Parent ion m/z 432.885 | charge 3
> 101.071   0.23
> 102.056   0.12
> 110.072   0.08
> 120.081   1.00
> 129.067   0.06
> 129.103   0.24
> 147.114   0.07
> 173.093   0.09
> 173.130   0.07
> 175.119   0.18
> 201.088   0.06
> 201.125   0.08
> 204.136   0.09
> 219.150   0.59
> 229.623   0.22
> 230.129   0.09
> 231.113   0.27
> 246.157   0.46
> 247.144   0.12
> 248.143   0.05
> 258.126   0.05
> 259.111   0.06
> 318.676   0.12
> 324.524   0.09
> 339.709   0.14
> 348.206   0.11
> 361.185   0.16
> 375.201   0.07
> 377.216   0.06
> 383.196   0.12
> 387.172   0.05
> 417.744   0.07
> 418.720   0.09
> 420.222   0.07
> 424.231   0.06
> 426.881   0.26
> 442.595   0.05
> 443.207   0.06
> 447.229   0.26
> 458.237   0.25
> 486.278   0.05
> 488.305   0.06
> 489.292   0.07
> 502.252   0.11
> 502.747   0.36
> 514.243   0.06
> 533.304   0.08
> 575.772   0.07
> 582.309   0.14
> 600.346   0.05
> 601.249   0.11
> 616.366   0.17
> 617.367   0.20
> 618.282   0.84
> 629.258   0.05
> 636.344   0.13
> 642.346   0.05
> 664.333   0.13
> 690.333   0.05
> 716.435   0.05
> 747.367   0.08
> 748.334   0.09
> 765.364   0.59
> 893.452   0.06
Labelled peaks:
- 120.08: immonium F
- 502.75: y9-NH3^2+
- 426.88: p-H2O^3+
- 447.23: y8^2+
- 129.10: y1-H2O
- 101.07: a1
- 636.34: y5
- 318.68: y5^2+
- 383.20: y6^2+
- 102.06: immonium E
- 502.25: y9-H2O^2+
- 204.14: y2
- 418.72: y7^2+
- 747.37: y6-H2O
- 575.77: b10^2+
- 147.11: y1
- 259.11: b2-NH3
- 443.21: b4-H2O
- 514.24: b5-H2O
- 893.45: y8
- 258.13: b2-H2O
- 387.17: b3-NH3
- 248.14: a2
Shortlist:
1. QFQGAEFREGK 0.99
Molecular formula: C57H85N17O18
Calculated mass: 1295.6258 Da
Matched intensity: 38%
Bond coverage: 6 of 10
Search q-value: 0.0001
From protein: 2-amino-4-ketopentanoate thiolase (DEACI_0847, A0A8S0Y212)
Protein's organism: Acididesulfobacillus acetoxydans
Stretches of unproven order: Q1-Q3, F7-E9

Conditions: Taxon: Acididesulfobacillus acetoxydans. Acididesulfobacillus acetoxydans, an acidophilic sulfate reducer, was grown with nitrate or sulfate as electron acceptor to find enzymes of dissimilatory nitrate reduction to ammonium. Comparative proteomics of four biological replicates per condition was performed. Recorded for this sample: strain: DSM 29876; material: cells; medium: anoxic basal medium with glycerol and yeast extract; time: mid-exponential phase; treatment: sulfate as electron acceptor (20 mM sulfate). The peptides result from digestion with trypsin. Instrument: Orbitrap Exploris 480, HCD.